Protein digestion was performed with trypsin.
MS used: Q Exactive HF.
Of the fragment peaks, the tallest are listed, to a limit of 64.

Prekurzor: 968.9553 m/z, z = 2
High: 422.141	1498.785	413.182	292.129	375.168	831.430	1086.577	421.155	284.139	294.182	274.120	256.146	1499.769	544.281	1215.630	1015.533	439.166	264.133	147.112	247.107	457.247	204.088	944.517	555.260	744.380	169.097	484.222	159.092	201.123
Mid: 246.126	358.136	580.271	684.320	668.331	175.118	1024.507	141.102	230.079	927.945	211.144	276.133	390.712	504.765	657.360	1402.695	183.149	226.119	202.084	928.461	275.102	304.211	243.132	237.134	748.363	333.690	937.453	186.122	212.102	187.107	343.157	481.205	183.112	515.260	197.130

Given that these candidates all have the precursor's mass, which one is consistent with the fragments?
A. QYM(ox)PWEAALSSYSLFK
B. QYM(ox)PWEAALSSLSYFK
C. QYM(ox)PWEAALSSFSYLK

Selected: B, QYM(ox)PWEAALSSLSYFK. b and y ions matched: 12 for A, 14 for B and 11 for C.

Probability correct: 0.90
Peak annotations: 147.112 y1, 159.092 imm(W), 183.112 internal-LS-18, 201.123 internal-LS, 256.146 internal-PW-28, 264.133 a2, 274.120 b2-18, 275.102 b2-17, 284.139 internal-PW, 292.129 b2, 294.182 y2, 375.168 b3-64, 413.182 internal-PWE, 421.155 b3-18, 422.141 b3-17, 439.166 b3, 457.247 y3, 484.222 internal-PWEA, 544.281 y4, 555.260 internal-PWEAA, 657.360 y5, 744.380 y6, 831.430 y7, 944.517 y8, 1015.533 y9, 1086.577 y10, 1215.630 y11, 1498.785 y13